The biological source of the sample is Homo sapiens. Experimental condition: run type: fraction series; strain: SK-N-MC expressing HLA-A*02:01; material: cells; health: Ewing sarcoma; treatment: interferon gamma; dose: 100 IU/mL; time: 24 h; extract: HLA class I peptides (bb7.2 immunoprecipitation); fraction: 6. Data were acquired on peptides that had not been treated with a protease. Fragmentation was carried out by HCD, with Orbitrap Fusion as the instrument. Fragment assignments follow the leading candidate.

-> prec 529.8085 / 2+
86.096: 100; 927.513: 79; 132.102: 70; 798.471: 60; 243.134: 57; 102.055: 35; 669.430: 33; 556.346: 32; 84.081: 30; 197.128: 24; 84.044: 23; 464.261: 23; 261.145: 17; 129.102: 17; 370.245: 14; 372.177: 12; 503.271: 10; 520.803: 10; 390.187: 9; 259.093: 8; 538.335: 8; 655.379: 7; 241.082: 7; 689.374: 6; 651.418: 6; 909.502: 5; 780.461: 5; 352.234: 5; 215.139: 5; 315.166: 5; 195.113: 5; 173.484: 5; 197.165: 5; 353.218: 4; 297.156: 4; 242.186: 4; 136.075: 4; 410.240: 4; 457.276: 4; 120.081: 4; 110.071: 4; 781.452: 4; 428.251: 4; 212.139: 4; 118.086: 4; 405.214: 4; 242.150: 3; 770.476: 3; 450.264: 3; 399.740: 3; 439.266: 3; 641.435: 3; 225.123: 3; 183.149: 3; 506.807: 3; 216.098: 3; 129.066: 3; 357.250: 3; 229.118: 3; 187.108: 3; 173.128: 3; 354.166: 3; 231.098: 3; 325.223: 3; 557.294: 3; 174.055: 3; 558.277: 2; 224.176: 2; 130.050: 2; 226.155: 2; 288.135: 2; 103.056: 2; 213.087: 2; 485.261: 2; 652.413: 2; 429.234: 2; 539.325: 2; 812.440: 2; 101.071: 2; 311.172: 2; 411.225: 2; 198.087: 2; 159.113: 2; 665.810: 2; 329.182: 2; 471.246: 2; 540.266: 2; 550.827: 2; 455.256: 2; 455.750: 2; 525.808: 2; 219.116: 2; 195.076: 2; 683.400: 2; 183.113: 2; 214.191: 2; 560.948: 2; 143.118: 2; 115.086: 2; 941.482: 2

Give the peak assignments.
y1: 132.102
y2: 261.145
y3: 390.187
y4: 503.271
y6: 689.374
b2: 242.186
b3: 370.245
b4: 457.276
b5: 556.346
b6: 669.430
b7: 798.471
b7^2+: 399.740
b8: 927.513
b8^2+: 464.261
y2-18: 243.134
y3-18: 372.177
y4-18: 485.261
b2-18: 224.176
b3-18: 352.234
b3-17: 353.218
b4-18: 439.266
b5-18: 538.335
b6-18: 651.418
b7-18: 780.461
b7-17: 781.452
b8-18: 909.502
b8-18^2+: 455.256
b8-17^2+: 455.750
a2: 214.191
a6: 641.435
a7: 770.476
parent-18^2+: 520.803
int SV-28: 159.113
int SV: 187.108
int QS-18: 198.087
int QS: 216.098
int EE-28: 231.098
int EE-18: 241.082
int LQ: 242.150
int EE: 259.093
int QSV-18: 297.156
int LQS-18: 311.172
int QSV: 315.166
int LQS: 329.182
int LQSV: 428.251
int SVLE: 429.234
int VLEE: 471.246
E-18 immonium: 84.044
K-17 immonium: 84.081
L/I immonium: 86.096
Q immonium: 101.071
E immonium: 102.055
E immonium iso1: 103.056

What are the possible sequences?
KLQSVLEEI
Match confidence: 99%

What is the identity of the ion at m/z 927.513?
The ion at m/z 927.513 is b8, corresponding to the first 8 residues (KLQSVLEE), charge 1+.

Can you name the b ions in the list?
b2, b3, b4, b5, b6, b7 and b8.

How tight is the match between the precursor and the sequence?
Against the calculated m/z of 529.8082, the error is +0.5 ppm.